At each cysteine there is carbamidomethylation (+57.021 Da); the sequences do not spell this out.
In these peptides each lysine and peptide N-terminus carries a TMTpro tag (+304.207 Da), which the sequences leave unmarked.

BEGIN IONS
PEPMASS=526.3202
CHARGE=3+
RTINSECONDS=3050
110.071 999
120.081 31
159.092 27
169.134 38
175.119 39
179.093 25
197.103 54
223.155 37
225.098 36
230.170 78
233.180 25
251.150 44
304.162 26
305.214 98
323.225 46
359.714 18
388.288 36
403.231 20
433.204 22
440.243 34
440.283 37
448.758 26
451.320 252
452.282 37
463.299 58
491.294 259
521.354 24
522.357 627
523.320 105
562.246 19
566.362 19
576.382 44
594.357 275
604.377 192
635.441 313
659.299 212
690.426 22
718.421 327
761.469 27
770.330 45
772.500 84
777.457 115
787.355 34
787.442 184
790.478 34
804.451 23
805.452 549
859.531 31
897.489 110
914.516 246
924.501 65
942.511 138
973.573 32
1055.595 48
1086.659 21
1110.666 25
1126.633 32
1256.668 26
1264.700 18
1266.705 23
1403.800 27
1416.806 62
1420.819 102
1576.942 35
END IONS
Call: WINSHLAK (very high)
Mods: only the fixed ones | Molecular formula: C61[13C]14H119N15[15N]4O17 | Explained intensity: 74% | Bonds covered: 7 of 7 | Protein: Spectrin repeat containing nuclear envelope protein 1 (Syne1, A0ABK0LEP2) | Precursor neutral mass: 1575.939 Da | Residues the ladder does not order: none
Annotation:
* 110.07 = imm(H)
* 522.36 = y2+
* 805.45 = b4+
* 718.42 = b3+
* 635.44 = y3+
* 491.29 = b1+
* 451.32 = y1+
* 914.52 = a5+
* 604.38 = b2+
* 787.44 = b4-H2O+
* 942.51 = b5+
* 777.46 = a4+
* 305.21 = tag ion
* 772.50 = y4+
* 924.50 = b5-H2O+
* 463.30 = a1+
* 197.10 = int(SH-CO)
* 1055.60 = b6+
* 251.15 = int(HL)
* 576.38 = a2+
* 223.16 = int(HL-CO)
* 225.10 = int(SH)
* 1576.94 = p+
* 1126.63 = b7+
* 973.57 = y6+
* 859.53 = y5+
* 159.09 = imm(W)
* 690.43 = a3+
* 1086.66 = y7+

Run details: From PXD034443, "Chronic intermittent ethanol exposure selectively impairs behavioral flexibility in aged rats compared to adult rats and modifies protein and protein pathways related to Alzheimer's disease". Sample: Rattus norvegicus. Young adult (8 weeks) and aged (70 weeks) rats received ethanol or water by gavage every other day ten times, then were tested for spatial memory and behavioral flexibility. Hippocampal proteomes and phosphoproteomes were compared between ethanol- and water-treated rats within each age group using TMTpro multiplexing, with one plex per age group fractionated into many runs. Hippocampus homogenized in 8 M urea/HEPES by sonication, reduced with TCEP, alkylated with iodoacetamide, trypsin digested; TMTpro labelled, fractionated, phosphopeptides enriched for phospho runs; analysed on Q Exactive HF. Recorded for this sample: material: hippocampus; time: young adult (8 weeks old at start); tmt mix: ethanol gavage and water gavage rats; fraction: 20. Digestion was done with trypsin. The measurements were made on Q Exactive HF.